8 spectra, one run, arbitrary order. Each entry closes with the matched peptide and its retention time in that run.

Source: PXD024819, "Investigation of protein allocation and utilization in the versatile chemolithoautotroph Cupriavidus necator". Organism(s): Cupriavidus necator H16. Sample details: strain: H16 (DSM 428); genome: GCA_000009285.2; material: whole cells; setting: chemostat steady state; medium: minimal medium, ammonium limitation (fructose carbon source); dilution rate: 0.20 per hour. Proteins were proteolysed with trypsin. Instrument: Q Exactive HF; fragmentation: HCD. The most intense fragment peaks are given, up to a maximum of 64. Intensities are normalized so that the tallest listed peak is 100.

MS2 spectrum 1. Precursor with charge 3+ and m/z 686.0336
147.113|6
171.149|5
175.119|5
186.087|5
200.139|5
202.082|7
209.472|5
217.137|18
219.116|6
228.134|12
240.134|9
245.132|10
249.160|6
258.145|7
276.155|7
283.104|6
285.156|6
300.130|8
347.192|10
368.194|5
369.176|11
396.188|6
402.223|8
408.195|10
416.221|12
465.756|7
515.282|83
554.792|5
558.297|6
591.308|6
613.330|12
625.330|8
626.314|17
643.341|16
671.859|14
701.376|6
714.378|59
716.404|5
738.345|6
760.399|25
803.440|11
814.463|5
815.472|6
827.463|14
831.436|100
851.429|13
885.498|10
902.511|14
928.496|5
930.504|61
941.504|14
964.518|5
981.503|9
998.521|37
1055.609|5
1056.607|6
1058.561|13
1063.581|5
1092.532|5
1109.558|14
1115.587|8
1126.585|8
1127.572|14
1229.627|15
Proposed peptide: DLREVFAVQGNLAQPAAEK (99%)
Explained peaks:
147.113|6 [y1]
171.149|5 [?]
175.119|5 [?]
186.087|5 [QG internal]
200.139|5 [VQ-CO internal]
202.082|7 [?]
209.472|5 [?]
217.137|18 [?]
219.116|6 [?]
228.134|12 [VQ internal]
240.134|9 [PAA internal]
245.132|10 [?]
249.160|6 [?]
258.145|7 [y5²⁺]
276.155|7 [y2]
283.104|6 [?]
285.156|6 [VQG internal]
300.130|8 [QGN internal]
347.192|10 [y3]
368.194|5 [b3-NH3]
369.176|11 [PAAE internal]
396.188|6 [?]
402.223|8 [?]
408.195|10 [?]
416.221|12 [b7²⁺]
465.756|7 [b8²⁺]
515.282|83 [y5]
554.792|5 [y11-H2O²⁺]
558.297|6 [b10²⁺]
591.308|6 [?]
613.330|12 [b5]
625.330|8 [y6-H2O]
626.314|17 [y6-NH3]
643.341|16 [y6]
671.859|14 [b12²⁺]
701.376|6 [?]
714.378|59 [y7]
716.404|5 [?]
738.345|6 [?]
760.399|25 [b6]
803.440|11 [a7]
814.463|5 [?]
815.472|6 [?]
827.463|14 [y8]
831.436|100 [b7]
851.429|13 [?]
885.498|10 [?]
902.511|14 [a8]
928.496|5 [?]
930.504|61 [b8]
941.504|14 [y9]
964.518|5 [?]
981.503|9 [y10-NH3]
998.521|37 [y10]
1055.609|5 [?]
1056.607|6 [?]
1058.561|13 [b9]
1063.581|5 [?]
1092.532|5 [?]
1109.558|14 [y11-NH3]
1115.587|8 [b10]
1126.585|8 [y11]
1127.572|14 [?]
1229.627|15 [b11]
Retention time: 47.8 min

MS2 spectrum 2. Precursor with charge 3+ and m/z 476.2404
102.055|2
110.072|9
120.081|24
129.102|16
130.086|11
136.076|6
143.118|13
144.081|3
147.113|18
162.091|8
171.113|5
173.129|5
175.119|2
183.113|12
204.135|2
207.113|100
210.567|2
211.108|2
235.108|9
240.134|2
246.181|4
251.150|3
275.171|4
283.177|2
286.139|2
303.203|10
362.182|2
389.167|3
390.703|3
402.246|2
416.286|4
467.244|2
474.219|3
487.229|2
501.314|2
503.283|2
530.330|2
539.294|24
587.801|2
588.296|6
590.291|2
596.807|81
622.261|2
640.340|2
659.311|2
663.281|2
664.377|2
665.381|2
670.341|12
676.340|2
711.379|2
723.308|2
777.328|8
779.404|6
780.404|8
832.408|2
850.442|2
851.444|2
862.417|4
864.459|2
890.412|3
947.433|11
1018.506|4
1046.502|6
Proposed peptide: SFDGRGNYNIGVK (99%)
Explained peaks:
102.055|2 [?]
110.072|9 [?]
120.081|24 [immonium F]
129.102|16 [y1-H2O]
130.086|11 [y1-NH3]
136.076|6 [immonium Y]
143.118|13 [IG-CO internal]
144.081|3 [?]
147.113|18 [y1]
162.091|8 [?]
171.113|5 [IG internal]
173.129|5 [?]
175.119|2 [?]
183.113|12 [?]
204.135|2 [?]
207.113|100 [a2]
210.567|2 [?]
211.108|2 [?]
235.108|9 [b2]
240.134|2 [?]
246.181|4 [y2]
251.150|3 [?]
275.171|4 [?]
283.177|2 [?]
286.139|2 [?]
303.203|10 [y3]
362.182|2 [?]
389.167|3 [?]
390.703|3 [?]
402.246|2 [?]
416.286|4 [y4]
467.244|2 [?]
474.219|3 [?]
487.229|2 [?]
501.314|2 [?]
503.283|2 [?]
530.330|2 [y5]
539.294|24 [y10²⁺]
587.801|2 [y11-H2O²⁺]
588.296|6 [y11-NH3²⁺]
590.291|2 [?]
596.807|81 [y11²⁺]
622.261|2 [?]
640.340|2 [?]
659.311|2 [?]
663.281|2 [?]
664.377|2 [?]
665.381|2 [?]
670.341|12 [y12²⁺]
676.340|2 [?]
711.379|2 [?]
723.308|2 [?]
777.328|8 [?]
779.404|6 [?]
780.404|8 [?]
832.408|2 [?]
850.442|2 [?]
851.444|2 [?]
862.417|4 [?]
864.459|2 [y8]
890.412|3 [?]
947.433|11 [?]
1018.506|4 [?]
1046.502|6 [?]
Retention time: 27.5 min

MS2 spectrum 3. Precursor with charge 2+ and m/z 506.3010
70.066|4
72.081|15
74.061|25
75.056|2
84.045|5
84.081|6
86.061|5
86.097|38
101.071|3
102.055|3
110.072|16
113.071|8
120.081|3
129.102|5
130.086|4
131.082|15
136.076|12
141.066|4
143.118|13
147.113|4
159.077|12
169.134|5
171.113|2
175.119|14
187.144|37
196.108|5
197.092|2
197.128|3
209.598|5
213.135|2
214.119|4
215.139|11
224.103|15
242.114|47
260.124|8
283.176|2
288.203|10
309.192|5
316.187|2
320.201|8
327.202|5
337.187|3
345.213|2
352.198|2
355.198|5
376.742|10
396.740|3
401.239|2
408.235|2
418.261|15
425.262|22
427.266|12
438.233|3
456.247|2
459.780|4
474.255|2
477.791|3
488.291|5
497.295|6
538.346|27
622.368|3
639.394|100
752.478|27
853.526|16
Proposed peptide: GTTITLHLR (99%)
Explained peaks:
70.066|4 [?]
72.081|15 [?]
74.061|25 [immonium T]
75.056|2 [?]
84.045|5 [?]
84.081|6 [?]
86.061|5 [?]
86.097|38 [immonium L/I]
101.071|3 [?]
102.055|3 [?]
110.072|16 [immonium H]
113.071|8 [?]
120.081|3 [?]
129.102|5 [?]
130.086|4 [?]
131.082|15 [a2]
136.076|12 [?]
141.066|4 [b2-H2O]
143.118|13 [?]
147.113|4 [?]
159.077|12 [b2]
169.134|5 [?]
171.113|2 [?]
175.119|14 [y1]
187.144|37 [TI-CO internal]
196.108|5 [?]
197.092|2 [?]
197.128|3 [TI-H2O internal]
209.598|5 [?]
213.135|2 [?]
214.119|4 [?]
215.139|11 [TI internal]
224.103|15 [?]
242.114|47 [b3-H2O]
260.124|8 [b3]
283.176|2 [?]
288.203|10 [y2]
309.192|5 [?]
316.187|2 [TTI internal]
320.201|8 [y5²⁺]
327.202|5 [?]
337.187|3 [?]
345.213|2 [?]
352.198|2 [TLH internal]
355.198|5 [b4-H2O]
376.742|10 [y6²⁺]
396.740|3 [?]
401.239|2 [?]
408.235|2 [y3-NH3]
418.261|15 [y7-H2O²⁺]
425.262|22 [y3]
427.266|12 [y7²⁺]
438.233|3 [?]
456.247|2 [b5-H2O]
459.780|4 [?]
474.255|2 [b5]
477.791|3 [y8²⁺]
488.291|5 [?]
497.295|6 [p-H2O²⁺]
538.346|27 [y4]
622.368|3 [y5-NH3]
639.394|100 [y5]
752.478|27 [y6]
853.526|16 [y7]
Retention time: 30.3 min

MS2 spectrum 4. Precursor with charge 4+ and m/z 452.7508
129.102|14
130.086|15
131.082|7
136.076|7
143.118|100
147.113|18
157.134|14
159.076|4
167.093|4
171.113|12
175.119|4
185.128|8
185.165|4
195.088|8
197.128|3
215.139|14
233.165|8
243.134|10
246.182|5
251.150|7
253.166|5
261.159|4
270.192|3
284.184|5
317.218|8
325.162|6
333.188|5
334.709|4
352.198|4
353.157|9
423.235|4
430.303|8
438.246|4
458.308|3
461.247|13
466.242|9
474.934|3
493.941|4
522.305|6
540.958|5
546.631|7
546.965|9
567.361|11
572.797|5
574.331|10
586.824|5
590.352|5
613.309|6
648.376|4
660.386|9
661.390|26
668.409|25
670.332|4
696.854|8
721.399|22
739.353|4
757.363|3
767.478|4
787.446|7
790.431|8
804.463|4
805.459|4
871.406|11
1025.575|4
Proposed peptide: GISAGHLFGSNVTHLAVK (99%)
Explained peaks:
129.102|14 [y1-H2O]
130.086|15 [y1-NH3]
131.082|7 [SA-CO internal]
136.076|7 [?]
143.118|100 [a2]
147.113|18 [y1]
157.134|14 [LA-CO internal]
159.076|4 [SA internal]
167.093|4 [GH-CO internal]
171.113|12 [b2]
175.119|4 [?]
185.128|8 [LA internal]
185.165|4 [?]
195.088|8 [GH internal]
197.128|3 [?]
215.139|14 [?]
233.165|8 [LF-CO internal]
243.134|10 [?]
246.182|5 [y2]
251.150|7 [HL internal]
253.166|5 [?]
261.159|4 [LF internal]
270.192|3 [?]
284.184|5 [y5²⁺]
317.218|8 [y3]
325.162|6 [?]
333.188|5 [?]
334.709|4 [y6²⁺]
352.198|4 [THL internal]
353.157|9 [SAGH internal]
423.235|4 [THLA internal]
430.303|8 [y4]
438.246|4 [?]
458.308|3 [?]
461.247|13 [?]
466.242|9 [?]
474.934|3 [y13³⁺]
493.941|4 [y14³⁺]
522.305|6 [?]
540.958|5 [?]
546.631|7 [y16³⁺]
546.965|9 [y16³⁺ 13C]
567.361|11 [y5]
572.797|5 [?]
574.331|10 [?]
586.824|5 [y11²⁺]
590.352|5 [?]
613.309|6 [?]
648.376|4 [?]
660.386|9 [?]
661.390|26 [?]
668.409|25 [y6]
670.332|4 [?]
696.854|8 [?]
721.399|22 [?]
739.353|4 [?]
757.363|3 [?]
767.478|4 [y7]
787.446|7 [?]
790.431|8 [?]
804.463|4 [?]
805.459|4 [?]
871.406|11 [?]
1025.575|4 [y10]
Retention time: 36.5 min

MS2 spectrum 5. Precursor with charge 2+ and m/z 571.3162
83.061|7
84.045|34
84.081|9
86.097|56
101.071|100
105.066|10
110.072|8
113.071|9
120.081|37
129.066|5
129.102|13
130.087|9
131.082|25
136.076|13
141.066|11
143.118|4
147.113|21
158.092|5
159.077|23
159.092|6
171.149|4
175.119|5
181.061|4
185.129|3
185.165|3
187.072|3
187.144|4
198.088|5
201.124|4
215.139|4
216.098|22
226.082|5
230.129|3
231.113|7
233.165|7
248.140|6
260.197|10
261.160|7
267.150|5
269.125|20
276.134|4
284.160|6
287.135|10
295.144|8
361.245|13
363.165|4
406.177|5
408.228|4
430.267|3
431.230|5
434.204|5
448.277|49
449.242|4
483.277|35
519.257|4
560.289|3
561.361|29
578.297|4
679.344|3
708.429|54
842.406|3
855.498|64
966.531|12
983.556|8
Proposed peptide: ASQFFISTLK (99%)
Explained peaks:
83.061|7 [?]
84.045|34 [immonium Q-NH3]
84.081|9 [immonium K-NH3]
86.097|56 [immonium L/I]
101.071|100 [immonium Q]
105.066|10 [?]
110.072|8 [?]
113.071|9 [?]
120.081|37 [immonium F]
129.066|5 [?]
129.102|13 [y1-H2O]
130.087|9 [y1-NH3]
131.082|25 [a2]
136.076|13 [?]
141.066|11 [b2-H2O]
143.118|4 [?]
147.113|21 [y1]
158.092|5 [?]
159.077|23 [b2]
159.092|6 [?]
171.149|4 [?]
175.119|5 [?]
181.061|4 [?]
185.129|3 [?]
185.165|3 [?]
187.072|3 [?]
187.144|4 [TL-CO internal]
198.088|5 [SQ-H2O internal]
201.124|4 [IS internal]
215.139|4 [TL internal]
216.098|22 [SQ internal]
226.082|5 [?]
230.129|3 [?]
231.113|7 [?]
233.165|7 [FI-CO internal]
248.140|6 [QF-CO internal]
260.197|10 [y2]
261.160|7 [FI internal]
267.150|5 [FF-CO internal]
269.125|20 [b3-H2O]
276.134|4 [QF internal]
284.160|6 [?]
287.135|10 [b3]
295.144|8 [FF internal]
361.245|13 [y3]
363.165|4 [SQF internal]
406.177|5 [?]
408.228|4 [FFI internal]
430.267|3 [y4-H2O]
431.230|5 [?]
434.204|5 [b4]
448.277|49 [y4]
449.242|4 [FIST internal]
483.277|35 [y8-H2O²⁺]
519.257|4 [?]
560.289|3 [?]
561.361|29 [y5]
578.297|4 [?]
679.344|3 [?]
708.429|54 [y6]
842.406|3 [?]
855.498|64 [y7]
966.531|12 [y8-NH3]
983.556|8 [y8]
Retention time: 45.3 min

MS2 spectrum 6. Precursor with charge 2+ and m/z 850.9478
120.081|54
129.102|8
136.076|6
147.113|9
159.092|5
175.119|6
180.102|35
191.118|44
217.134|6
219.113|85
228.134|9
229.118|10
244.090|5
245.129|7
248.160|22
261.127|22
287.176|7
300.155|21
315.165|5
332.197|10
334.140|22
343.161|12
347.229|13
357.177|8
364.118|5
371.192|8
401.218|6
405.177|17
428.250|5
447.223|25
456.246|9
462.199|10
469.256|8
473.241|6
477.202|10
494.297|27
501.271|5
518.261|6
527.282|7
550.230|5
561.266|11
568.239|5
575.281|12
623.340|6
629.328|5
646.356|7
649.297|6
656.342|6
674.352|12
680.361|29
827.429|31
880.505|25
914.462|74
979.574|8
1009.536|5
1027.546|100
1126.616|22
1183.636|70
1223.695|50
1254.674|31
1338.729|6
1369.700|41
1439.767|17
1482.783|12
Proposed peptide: FALDAGVLSFGEFVTK (99%)
Explained peaks:
120.081|54 [immonium F]
129.102|8 [y1-H2O]
136.076|6 [?]
147.113|9 [y1]
159.092|5 [?]
175.119|6 [?]
180.102|35 [?]
191.118|44 [a2]
217.134|6 [?]
219.113|85 [b2]
228.134|9 [AGV internal]
229.118|10 [LD internal]
244.090|5 [?]
245.129|7 [?]
248.160|22 [y2]
261.127|22 [?]
287.176|7 [?]
300.155|21 [ALD internal]
315.165|5 [?]
332.197|10 [b3]
334.140|22 [FGE internal]
343.161|12 [DAGV internal]
347.229|13 [y3]
357.177|8 [LDAG internal]
364.118|5 [?]
371.192|8 [ALDA internal]
401.218|6 [?]
405.177|17 [?]
428.250|5 [?]
447.223|25 [b4]
456.246|9 [?]
462.199|10 [?]
469.256|8 [?]
473.241|6 [?]
477.202|10 [?]
494.297|27 [y4]
501.271|5 [?]
518.261|6 [b5]
527.282|7 [?]
550.230|5 [?]
561.266|11 [?]
568.239|5 [?]
575.281|12 [b6]
623.340|6 [y5]
629.328|5 [?]
646.356|7 [a7]
649.297|6 [?]
656.342|6 [b7-H2O]
674.352|12 [b7]
680.361|29 [y6]
827.429|31 [y7]
880.505|25 [?]
914.462|74 [y8]
979.574|8 [?]
1009.536|5 [y9-H2O]
1027.546|100 [y9]
1126.616|22 [y10]
1183.636|70 [y11]
1223.695|50 [?]
1254.674|31 [y12]
1338.729|6 [?]
1369.700|41 [y13]
1439.767|17 [?]
1482.783|12 [y14]
Apparently also in the isolation window: IM(+15.99)TDPFVGQLIFFR [z=2] - y1 175.119, b2 261.127, y3 469.256, b4 477.202, y7 880.505, y8 979.574, y10 1223.695, y11 1338.729, y12 1439.767
Retention time: 67.0 min

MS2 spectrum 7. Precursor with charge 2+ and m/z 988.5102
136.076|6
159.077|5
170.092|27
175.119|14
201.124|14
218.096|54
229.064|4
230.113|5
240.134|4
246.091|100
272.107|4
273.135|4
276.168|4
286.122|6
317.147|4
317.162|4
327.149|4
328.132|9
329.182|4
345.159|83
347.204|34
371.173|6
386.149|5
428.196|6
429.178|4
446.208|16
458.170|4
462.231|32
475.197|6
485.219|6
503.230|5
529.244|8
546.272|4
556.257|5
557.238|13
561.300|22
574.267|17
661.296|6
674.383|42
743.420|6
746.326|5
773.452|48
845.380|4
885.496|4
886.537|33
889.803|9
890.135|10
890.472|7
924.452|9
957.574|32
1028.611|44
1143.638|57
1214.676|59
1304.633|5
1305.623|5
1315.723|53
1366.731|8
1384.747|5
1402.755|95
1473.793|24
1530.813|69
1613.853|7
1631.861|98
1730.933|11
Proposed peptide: NMVTGASTADAAIVLVDATR (99%)
Explained peaks:
136.076|6 [?]
159.077|5 [TG internal]
170.092|27 [?]
175.119|14 [y1]
201.124|14 [VT internal]
218.096|54 [a2]
229.064|4 [b2-NH3]
230.113|5 [TGA internal]
240.134|4 [?]
246.091|100 [b2]
272.107|4 [?]
273.135|4 [?]
276.168|4 [y2]
286.122|6 [?]
317.147|4 [TGAS internal]
317.162|4 [a3]
327.149|4 [b3-H2O]
328.132|9 [b3-NH3]
329.182|4 [VTGA internal]
345.159|83 [b3]
347.204|34 [y3]
371.173|6 [?]
386.149|5 [?]
428.196|6 [b4-H2O]
429.178|4 [b4-NH3]
446.208|16 [b4]
458.170|4 [?]
462.231|32 [y4]
475.197|6 [?]
485.219|6 [b5-H2O]
503.230|5 [b5]
529.244|8 [?]
546.272|4 [a6]
556.257|5 [b6-H2O]
557.238|13 [b6-NH3]
561.300|22 [y5]
574.267|17 [b6]
661.296|6 [b7]
674.383|42 [y6]
743.420|6 [?]
746.326|5 [?]
773.452|48 [y7]
845.380|4 [?]
885.496|4 [?]
886.537|33 [y8]
889.803|9 [?]
890.135|10 [?]
890.472|7 [?]
924.452|9 [?]
957.574|32 [y9]
1028.611|44 [y10]
1143.638|57 [y11]
1214.676|59 [y12]
1304.633|5 [?]
1305.623|5 [?]
1315.723|53 [y13]
1366.731|8 [?]
1384.747|5 [y14-H2O]
1402.755|95 [y14]
1473.793|24 [y15]
1530.813|69 [y16]
1613.853|7 [y17-H2O]
1631.861|98 [y17]
1730.933|11 [y18]
Retention time: 54.7 min

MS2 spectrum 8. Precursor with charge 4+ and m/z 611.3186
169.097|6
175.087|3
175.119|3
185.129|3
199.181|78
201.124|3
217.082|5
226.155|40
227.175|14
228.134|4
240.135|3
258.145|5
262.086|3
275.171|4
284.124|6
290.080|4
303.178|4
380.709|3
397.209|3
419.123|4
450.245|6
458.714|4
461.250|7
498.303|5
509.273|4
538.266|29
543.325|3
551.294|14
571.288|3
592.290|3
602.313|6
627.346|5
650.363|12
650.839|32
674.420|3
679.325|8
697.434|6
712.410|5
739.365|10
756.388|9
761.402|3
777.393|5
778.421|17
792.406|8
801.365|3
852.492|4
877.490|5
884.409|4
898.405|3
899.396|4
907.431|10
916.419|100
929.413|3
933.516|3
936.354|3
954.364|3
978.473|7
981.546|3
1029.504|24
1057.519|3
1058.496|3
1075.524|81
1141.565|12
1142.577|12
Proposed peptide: LIC(+57.02)EELRLDPKPADLSMWQK (99%)
Explained peaks:
169.097|6 [PA internal]
175.087|3 [?]
175.119|3 [?]
185.129|3 [?]
199.181|78 [a2]
201.124|3 [LS internal]
217.082|5 [?]
226.155|40 [PK internal]
227.175|14 [b2]
228.134|4 [?]
240.135|3 [?]
258.145|5 [y2-NH3]
262.086|3 [C(+57.02)E-CO internal]
275.171|4 [y2]
284.124|6 [PAD internal]
290.080|4 [C(+57.02)E internal]
303.178|4 [?]
380.709|3 [?]
397.209|3 [PADL internal]
419.123|4 [C(+57.02)EE internal]
450.245|6 [?]
458.714|4 [?]
461.250|7 [y3]
498.303|5 [LRLD internal]
509.273|4 [PKPAD internal]
538.266|29 [y9²⁺]
543.325|3 [?]
551.294|14 [?]
571.288|3 [?]
592.290|3 [y4]
602.313|6 [y10²⁺]
627.346|5 [?]
650.363|12 [?]
650.839|32 [y11²⁺]
674.420|3 [?]
679.325|8 [y5]
697.434|6 [?]
712.410|5 [?]
739.365|10 [y18³⁺]
756.388|9 [y13-NH3²⁺]
761.402|3 [?]
777.393|5 [?]
778.421|17 [?]
792.406|8 [y6]
801.365|3 [?]
852.492|4 [?]
877.490|5 [?]
884.409|4 [?]
898.405|3 [?]
899.396|4 [?]
907.431|10 [y7]
916.419|100 [?]
929.413|3 [?]
933.516|3 [?]
936.354|3 [?]
954.364|3 [?]
978.473|7 [y8]
981.546|3 [?]
1029.504|24 [?]
1057.519|3 [y9-H2O]
1058.496|3 [y9-NH3]
1075.524|81 [y9]
1141.565|12 [?]
1142.577|12 [b9]
Retention time: 47.1 min